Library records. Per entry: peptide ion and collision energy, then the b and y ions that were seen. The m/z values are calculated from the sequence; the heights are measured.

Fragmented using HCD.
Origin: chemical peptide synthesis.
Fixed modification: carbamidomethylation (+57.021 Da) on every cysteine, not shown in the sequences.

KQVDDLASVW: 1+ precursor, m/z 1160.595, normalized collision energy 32
mz:205.097, RelativeIntensity:150, ann:y1
mz:257.161, RelativeIntensity:208, ann:b2
mz:356.229, RelativeIntensity:335, ann:b3
mz:471.256, RelativeIntensity:428, ann:b4
mz:586.283, RelativeIntensity:679, ann:b5
mz:699.367, RelativeIntensity:504, ann:b6
mz:770.404, RelativeIntensity:999, ann:b7
mz:857.436, RelativeIntensity:852, ann:b8
mz:956.505, RelativeIntensity:860, ann:b9

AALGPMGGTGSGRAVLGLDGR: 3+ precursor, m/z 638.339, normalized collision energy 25
mz:143.081, RelativeIntensity:88, ann:b2
mz:175.119, RelativeIntensity:22, ann:y1
mz:232.140, RelativeIntensity:117, ann:y2
mz:256.166, RelativeIntensity:116, ann:b3
mz:313.187, RelativeIntensity:155, ann:b4
mz:347.167, RelativeIntensity:9, ann:y3
mz:517.273, RelativeIntensity:34, ann:y5
mz:541.280, RelativeIntensity:35, ann:b6
mz:550.812, RelativeIntensity:24, ann:y11(2+)
mz:579.323, RelativeIntensity:46, ann:y12(2+)
mz:598.302, RelativeIntensity:19, ann:b7
mz:629.847, RelativeIntensity:80, ann:y13(2+)
mz:630.357, RelativeIntensity:99, ann:y6
mz:642.330, RelativeIntensity:22, ann:b15(2+)
mz:655.323, RelativeIntensity:18, ann:b8
mz:658.357, RelativeIntensity:148, ann:y14(2+)
mz:686.868, RelativeIntensity:435, ann:y15(2+)
mz:752.388, RelativeIntensity:132, ann:y16(2+)
mz:800.915, RelativeIntensity:785, ann:y17(2+)
mz:829.426, RelativeIntensity:999, ann:y18(2+)
mz:885.968, RelativeIntensity:196, ann:y19(2+)

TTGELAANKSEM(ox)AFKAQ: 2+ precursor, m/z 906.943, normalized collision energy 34
mz:147.076, RelativeIntensity:282, ann:y1
mz:203.103, RelativeIntensity:649, ann:b2
mz:218.114, RelativeIntensity:351, ann:y2
mz:260.124, RelativeIntensity:213, ann:b3
mz:346.208, RelativeIntensity:999, ann:y3
mz:389.167, RelativeIntensity:835, ann:b4
mz:493.277, RelativeIntensity:295, ann:y4
mz:502.251, RelativeIntensity:222, ann:b5
mz:528.263, RelativeIntensity:156, ann:y9(2+)
mz:551.772, RelativeIntensity:26, ann:b11(2+)
mz:564.314, RelativeIntensity:141, ann:y5
mz:573.288, RelativeIntensity:208, ann:b6
mz:585.285, RelativeIntensity:38, ann:y10(2+)
mz:620.803, RelativeIntensity:35, ann:y11(2+)
mz:625.290, RelativeIntensity:85, ann:b12(2+)
mz:644.325, RelativeIntensity:113, ann:b7
mz:656.322, RelativeIntensity:94, ann:y12(2+)
mz:660.809, RelativeIntensity:52, ann:b13(2+)
mz:711.349, RelativeIntensity:154, ann:y6
mz:712.864, RelativeIntensity:75, ann:y13(2+)
mz:734.343, RelativeIntensity:22, ann:b14(2+)
mz:758.368, RelativeIntensity:83, ann:b8
mz:777.385, RelativeIntensity:34, ann:y14(2+)
mz:798.390, RelativeIntensity:33, ann:b15(2+)
mz:805.896, RelativeIntensity:72, ann:y15(2+)
mz:833.909, RelativeIntensity:132, ann:b16(2+)
mz:840.392, RelativeIntensity:47, ann:y7
mz:856.420, RelativeIntensity:37, ann:y16(2+)
mz:886.463, RelativeIntensity:58, ann:b9
mz:927.424, RelativeIntensity:170, ann:y8
mz:973.495, RelativeIntensity:98, ann:b10
mz:1055.519, RelativeIntensity:138, ann:y9
mz:1102.537, RelativeIntensity:126, ann:b11
mz:1169.562, RelativeIntensity:159, ann:y10
mz:1240.599, RelativeIntensity:232, ann:y11
mz:1249.573, RelativeIntensity:56, ann:b12
mz:1311.636, RelativeIntensity:215, ann:y12
mz:1320.610, RelativeIntensity:82, ann:b13
mz:1424.720, RelativeIntensity:62, ann:y13
mz:1467.678, RelativeIntensity:81, ann:b14

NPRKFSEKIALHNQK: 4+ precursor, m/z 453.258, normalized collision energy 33
mz:147.113, RelativeIntensity:999, ann:y1
mz:195.111, RelativeIntensity:110, ann:y3(2+)
mz:263.640, RelativeIntensity:368, ann:y4(2+)
mz:275.171, RelativeIntensity:118, ann:y2
mz:320.182, RelativeIntensity:88, ann:y5(2+)
mz:322.187, RelativeIntensity:226, ann:b5(2+)
mz:355.701, RelativeIntensity:65, ann:y6(2+)
mz:389.214, RelativeIntensity:452, ann:y3
mz:389.888, RelativeIntensity:90, ann:y10(3+)
mz:412.243, RelativeIntensity:74, ann:y7(2+)
mz:428.919, RelativeIntensity:82, ann:b11(3+)
mz:438.910, RelativeIntensity:88, ann:y11(3+)
mz:474.605, RelativeIntensity:362, ann:b12(3+)
mz:476.290, RelativeIntensity:209, ann:y8(2+)
mz:494.272, RelativeIntensity:284, ann:b8(2+)
mz:496.299, RelativeIntensity:227, ann:b4
mz:512.620, RelativeIntensity:239, ann:b13(3+)
mz:526.273, RelativeIntensity:522, ann:y4
mz:555.306, RelativeIntensity:162, ann:b14(3+)
mz:565.993, RelativeIntensity:523, ann:y14(3+)
mz:584.328, RelativeIntensity:336, ann:y10(2+)
mz:639.357, RelativeIntensity:222, ann:y5
mz:642.875, RelativeIntensity:87, ann:b11(2+)
mz:643.367, RelativeIntensity:124, ann:b5
mz:710.394, RelativeIntensity:392, ann:y6
mz:711.404, RelativeIntensity:223, ann:b12(2+)
mz:823.478, RelativeIntensity:199, ann:y7
mz:859.442, RelativeIntensity:88, ann:b7

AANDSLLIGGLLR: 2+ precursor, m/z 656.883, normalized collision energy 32
mz:143.081, RelativeIntensity:76, ann:b2
mz:175.119, RelativeIntensity:77, ann:y1
mz:257.124, RelativeIntensity:48, ann:b3
mz:288.203, RelativeIntensity:23, ann:y2
mz:372.151, RelativeIntensity:79, ann:b4
mz:401.287, RelativeIntensity:10, ann:y3
mz:458.309, RelativeIntensity:57, ann:y4
mz:459.183, RelativeIntensity:50, ann:b5
mz:515.330, RelativeIntensity:568, ann:y5
mz:572.267, RelativeIntensity:45, ann:b6
mz:628.414, RelativeIntensity:581, ann:y6
mz:685.352, RelativeIntensity:25, ann:b7
mz:741.498, RelativeIntensity:999, ann:y7
mz:798.436, RelativeIntensity:6, ann:b8
mz:854.582, RelativeIntensity:204, ann:y8
mz:941.614, RelativeIntensity:184, ann:y9
mz:1056.641, RelativeIntensity:100, ann:y10
mz:1170.684, RelativeIntensity:50, ann:y11

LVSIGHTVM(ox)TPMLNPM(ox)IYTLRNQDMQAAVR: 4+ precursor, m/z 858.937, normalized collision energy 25
mz:175.119, RelativeIntensity:107, ann:y1
mz:213.160, RelativeIntensity:249, ann:b2
mz:528.281, RelativeIntensity:136, ann:b10(2+)
mz:576.808, RelativeIntensity:112, ann:b11(2+)
mz:641.657, RelativeIntensity:189, ann:y16(3+)
mz:642.328, RelativeIntensity:256, ann:b12(2+)
mz:651.341, RelativeIntensity:142, ann:y11(2+)
mz:679.672, RelativeIntensity:81, ann:y17(3+)
mz:793.397, RelativeIntensity:158, ann:y20(3+)
mz:913.456, RelativeIntensity:131, ann:y15(2+)
mz:934.478, RelativeIntensity:75, ann:b17(2+)
mz:954.508, RelativeIntensity:181, ann:b9
mz:961.982, RelativeIntensity:999, ann:y16(2+)
mz:988.483, RelativeIntensity:76, ann:y25(3+)
mz:1019.004, RelativeIntensity:342, ann:y17(2+)
mz:1055.555, RelativeIntensity:213, ann:b10
mz:1074.196, RelativeIntensity:97, ann:y28(3+)
mz:1075.546, RelativeIntensity:518, ann:y18(2+)
mz:1141.066, RelativeIntensity:72, ann:y19(2+)
mz:1189.593, RelativeIntensity:229, ann:y20(2+)
mz:1283.649, RelativeIntensity:81, ann:b12
mz:1396.733, RelativeIntensity:74, ann:b13
mz:1510.776, RelativeIntensity:82, ann:b14

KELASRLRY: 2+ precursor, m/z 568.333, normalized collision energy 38
mz:182.081, RelativeIntensity:209, ann:y1
mz:258.145, RelativeIntensity:217, ann:b2
mz:338.182, RelativeIntensity:95, ann:y2
mz:371.229, RelativeIntensity:93, ann:b3
mz:383.222, RelativeIntensity:83, ann:y6(2+)
mz:439.764, RelativeIntensity:999, ann:y7(2+)
mz:442.266, RelativeIntensity:75, ann:b4
mz:451.266, RelativeIntensity:183, ann:y3
mz:477.796, RelativeIntensity:588, ann:b8(2+)
mz:504.285, RelativeIntensity:153, ann:y8(2+)
mz:685.399, RelativeIntensity:145, ann:b6
mz:765.437, RelativeIntensity:148, ann:y6
mz:798.483, RelativeIntensity:123, ann:b7
mz:878.521, RelativeIntensity:206, ann:y7
mz:1007.563, RelativeIntensity:108, ann:y8

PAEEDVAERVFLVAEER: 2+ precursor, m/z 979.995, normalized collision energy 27
mz:169.097, RelativeIntensity:44, ann:b2
mz:175.119, RelativeIntensity:397, ann:y1
mz:298.140, RelativeIntensity:34, ann:b3
mz:304.162, RelativeIntensity:643, ann:y2
mz:427.182, RelativeIntensity:51, ann:b4
mz:433.204, RelativeIntensity:31, ann:y3
mz:504.241, RelativeIntensity:68, ann:y4
mz:542.209, RelativeIntensity:69, ann:b5
mz:559.819, RelativeIntensity:122, ann:y9(2+)
mz:641.278, RelativeIntensity:67, ann:b6
mz:659.859, RelativeIntensity:27, ann:y11(2+)
mz:678.843, RelativeIntensity:73, ann:b12(2+)
mz:709.394, RelativeIntensity:999, ann:y12(2+)
mz:716.394, RelativeIntensity:55, ann:y6
mz:728.378, RelativeIntensity:65, ann:b13(2+)
mz:766.907, RelativeIntensity:282, ann:y13(2+)
mz:828.417, RelativeIntensity:36, ann:b15(2+)
mz:831.428, RelativeIntensity:311, ann:y14(2+)
mz:841.357, RelativeIntensity:76, ann:b8
mz:863.462, RelativeIntensity:65, ann:y7
mz:931.468, RelativeIntensity:36, ann:y16(2+)
mz:962.531, RelativeIntensity:86, ann:y8
mz:997.458, RelativeIntensity:43, ann:b9
mz:1118.632, RelativeIntensity:74, ann:y9
mz:1243.595, RelativeIntensity:27, ann:b11
mz:1356.679, RelativeIntensity:70, ann:b12
mz:1417.780, RelativeIntensity:23, ann:y12
mz:1455.748, RelativeIntensity:94, ann:b13
mz:1526.785, RelativeIntensity:29, ann:b14
mz:1655.828, RelativeIntensity:313, ann:b15
mz:1784.870, RelativeIntensity:188, ann:b16

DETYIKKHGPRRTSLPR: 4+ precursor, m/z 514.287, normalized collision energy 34
mz:175.119, RelativeIntensity:153, ann:y1
mz:245.077, RelativeIntensity:290, ann:b2
mz:272.172, RelativeIntensity:25, ann:y2
mz:346.124, RelativeIntensity:76, ann:b3
mz:347.209, RelativeIntensity:14, ann:y9(3+)
mz:392.895, RelativeIntensity:31, ann:y10(3+)
mz:435.593, RelativeIntensity:88, ann:y11(3+)
mz:472.288, RelativeIntensity:20, ann:y4
mz:478.292, RelativeIntensity:357, ann:y12(3+)
mz:508.264, RelativeIntensity:124, ann:b8(2+)
mz:515.986, RelativeIntensity:626, ann:y13(3+)
mz:520.310, RelativeIntensity:26, ann:y9(2+)
mz:570.341, RelativeIntensity:659, ann:y14(3+)
mz:588.839, RelativeIntensity:36, ann:y10(2+)
mz:604.023, RelativeIntensity:999, ann:y15(3+)
mz:647.038, RelativeIntensity:44, ann:y16(3+)
mz:652.887, RelativeIntensity:26, ann:y11(2+)
mz:716.934, RelativeIntensity:30, ann:y12(2+)
mz:773.476, RelativeIntensity:21, ann:y13(2+)

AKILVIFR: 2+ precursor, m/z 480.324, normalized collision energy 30
mz:175.119, RelativeIntensity:67, ann:y1
mz:200.139, RelativeIntensity:473, ann:b2
mz:313.223, RelativeIntensity:221, ann:b3
mz:322.187, RelativeIntensity:47, ann:y2
mz:380.758, RelativeIntensity:2, ann:y6(2+)
mz:426.307, RelativeIntensity:47, ann:b4
mz:435.271, RelativeIntensity:153, ann:y3
mz:444.805, RelativeIntensity:106, ann:y7(2+)
mz:525.376, RelativeIntensity:22, ann:b5
mz:534.340, RelativeIntensity:364, ann:y4
mz:638.460, RelativeIntensity:5, ann:b6
mz:647.424, RelativeIntensity:847, ann:y5
mz:760.508, RelativeIntensity:999, ann:y6
mz:888.603, RelativeIntensity:8, ann:y7